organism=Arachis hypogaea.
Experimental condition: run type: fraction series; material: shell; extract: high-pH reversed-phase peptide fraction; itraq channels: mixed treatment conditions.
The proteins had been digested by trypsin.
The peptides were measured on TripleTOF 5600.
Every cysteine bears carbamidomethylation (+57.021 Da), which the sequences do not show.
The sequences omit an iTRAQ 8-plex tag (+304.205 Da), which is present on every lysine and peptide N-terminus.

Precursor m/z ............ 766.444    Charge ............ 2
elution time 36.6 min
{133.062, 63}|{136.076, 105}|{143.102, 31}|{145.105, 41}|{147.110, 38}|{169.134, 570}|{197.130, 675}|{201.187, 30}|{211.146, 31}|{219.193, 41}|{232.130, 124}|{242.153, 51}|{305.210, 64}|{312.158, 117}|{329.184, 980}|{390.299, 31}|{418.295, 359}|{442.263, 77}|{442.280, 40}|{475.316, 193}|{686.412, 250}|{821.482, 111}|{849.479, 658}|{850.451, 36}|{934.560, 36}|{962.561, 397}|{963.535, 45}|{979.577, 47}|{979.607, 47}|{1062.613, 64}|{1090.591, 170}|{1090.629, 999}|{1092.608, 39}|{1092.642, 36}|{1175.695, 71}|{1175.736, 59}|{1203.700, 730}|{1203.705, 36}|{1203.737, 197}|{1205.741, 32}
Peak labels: y1 at 133.062 | Imm-Y at 136.076 | PV-CO internal at 169.134 | PV internal at 197.130 | IP internal at 211.146 | y2 at 232.130 | tag ion at 305.210 | y3-NH3 at 312.158 | y3 at 329.184 | a1 at 390.299 | b1 at 418.295 | y4 at 442.263 | b2 at 475.316 | b4 at 686.412 | a5 at 821.482 | b5 at 849.479 | b6 at 962.561 | b7 at 1090.629 | b8 at 1203.705
Proposed sequence: LGPNYLQIPVN
Assignment confidence: likely
Close rivals: LGPNYLQLPVN, unlikely
The sequence fits with Ile and with Leu.